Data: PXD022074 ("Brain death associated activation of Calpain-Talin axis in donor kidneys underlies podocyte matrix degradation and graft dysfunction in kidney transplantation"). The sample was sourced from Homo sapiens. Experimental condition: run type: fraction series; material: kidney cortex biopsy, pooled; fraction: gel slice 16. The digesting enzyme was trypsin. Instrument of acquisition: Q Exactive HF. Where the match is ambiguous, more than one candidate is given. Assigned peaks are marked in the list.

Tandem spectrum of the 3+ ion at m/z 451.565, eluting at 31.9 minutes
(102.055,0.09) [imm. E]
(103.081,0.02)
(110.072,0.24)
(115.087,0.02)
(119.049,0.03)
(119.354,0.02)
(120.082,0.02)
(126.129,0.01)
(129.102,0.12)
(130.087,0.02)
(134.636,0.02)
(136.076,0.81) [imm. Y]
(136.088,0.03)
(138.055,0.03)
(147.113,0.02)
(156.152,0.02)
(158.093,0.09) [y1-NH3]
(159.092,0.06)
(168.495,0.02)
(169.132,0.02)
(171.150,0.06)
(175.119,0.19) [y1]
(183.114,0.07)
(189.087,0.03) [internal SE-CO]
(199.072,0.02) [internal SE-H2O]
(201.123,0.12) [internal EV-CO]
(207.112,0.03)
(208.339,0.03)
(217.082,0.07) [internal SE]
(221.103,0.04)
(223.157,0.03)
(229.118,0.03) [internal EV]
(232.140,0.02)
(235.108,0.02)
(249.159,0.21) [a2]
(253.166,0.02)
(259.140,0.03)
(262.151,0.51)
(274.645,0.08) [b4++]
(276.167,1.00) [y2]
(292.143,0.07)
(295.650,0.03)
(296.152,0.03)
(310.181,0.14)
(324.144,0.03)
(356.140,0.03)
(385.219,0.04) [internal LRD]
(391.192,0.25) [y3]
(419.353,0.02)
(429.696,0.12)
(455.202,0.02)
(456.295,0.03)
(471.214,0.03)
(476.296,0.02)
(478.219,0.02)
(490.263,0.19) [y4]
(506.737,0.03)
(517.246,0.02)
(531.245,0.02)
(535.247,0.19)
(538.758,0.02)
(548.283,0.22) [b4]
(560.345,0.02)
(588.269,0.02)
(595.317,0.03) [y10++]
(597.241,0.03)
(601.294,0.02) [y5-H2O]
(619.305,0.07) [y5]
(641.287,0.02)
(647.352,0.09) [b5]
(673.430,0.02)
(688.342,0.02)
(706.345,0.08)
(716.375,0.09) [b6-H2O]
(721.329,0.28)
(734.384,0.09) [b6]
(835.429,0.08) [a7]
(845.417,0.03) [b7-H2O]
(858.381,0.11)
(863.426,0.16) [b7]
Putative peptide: YLRDVSEVDTR
Chance of being right: 0.99
Modified residues: none | Molecular formula: C57H93N17O21 | Calculated monoisotopic mass: 1351.6732 Da | Explained intensity: 57% | Bonds covered: 8 of 10 | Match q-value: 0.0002 | Protein: 2-Hydroxyacid oxidase 2 (HAO2, Q9NYQ3) | Location: 51-61 | Organism: Homo sapiens | Observed mass: 1351.673 Da